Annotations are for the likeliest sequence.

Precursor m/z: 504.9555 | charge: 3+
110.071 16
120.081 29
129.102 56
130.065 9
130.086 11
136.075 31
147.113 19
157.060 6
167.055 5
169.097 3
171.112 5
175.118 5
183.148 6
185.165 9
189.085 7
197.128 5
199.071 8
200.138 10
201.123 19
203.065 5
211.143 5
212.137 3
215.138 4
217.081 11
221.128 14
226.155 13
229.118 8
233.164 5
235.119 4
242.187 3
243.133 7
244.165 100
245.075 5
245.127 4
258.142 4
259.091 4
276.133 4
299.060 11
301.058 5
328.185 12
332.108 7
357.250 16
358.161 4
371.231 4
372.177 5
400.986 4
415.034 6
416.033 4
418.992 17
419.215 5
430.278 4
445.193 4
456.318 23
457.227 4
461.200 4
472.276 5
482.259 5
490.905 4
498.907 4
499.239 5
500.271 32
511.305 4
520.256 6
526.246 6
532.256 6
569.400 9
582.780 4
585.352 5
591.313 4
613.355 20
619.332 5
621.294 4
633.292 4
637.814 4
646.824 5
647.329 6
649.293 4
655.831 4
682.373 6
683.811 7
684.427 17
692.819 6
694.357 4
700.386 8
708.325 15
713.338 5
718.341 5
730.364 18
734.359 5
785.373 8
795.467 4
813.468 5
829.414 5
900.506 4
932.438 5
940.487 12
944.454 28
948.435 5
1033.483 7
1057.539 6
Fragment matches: 147.113 y(1) +K; 244.165 y(2) +P; 357.250 y(3) +I; 456.318 y(4) +V; 569.400 y(5) +I; 684.427 y(6) +D; 813.468 y(7) +E; 900.506 y(8) +S; 242.187 b(2) +KL; 371.231 b(3) +E; 500.271 b(4) +E; 613.355 b(5) +I; 700.386 b(6) +S; 944.454 b(8) +ED; 1057.539 b(9) +I; 129.102 y(1)-H2O; 130.086 y(1)-NH3; 226.155 y(2)-H2O; 795.467 y(7)-H2O; 482.259 b(4)-H2O; 682.373 b(6)-H2O; 472.276 a(4); 328.185 int. DIV; 332.108 int. SED; 358.161 int. EDI; 372.177 int. LEE; 445.193 int. ISED; 457.227 int. EDIV
Peptide call: KLEEISEDIVIPK, 99%
Mods: none
Elemental formula: C68H117N15O23
Calculated monoisotopic mass: 1511.8447 Da
Precursor mass error: -0.0 ppm
Share of listed intensity explained: 46%
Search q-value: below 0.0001
From protein: Hydrolase (BATR1942_17785, A0ABM5M2R7)
Location: 140-152
Observed mass: 1511.845 Da
Order taken from the database: K1-L2

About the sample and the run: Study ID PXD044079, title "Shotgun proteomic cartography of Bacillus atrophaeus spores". The sample originates from Bacillus atrophaeus ATCC 9372. Sample conditions: strain: ATCC 9372; material: spores; extract: SDS-PAGE single band, trypsin digest. The digestion used trypsin. Acquired on Q Exactive HF.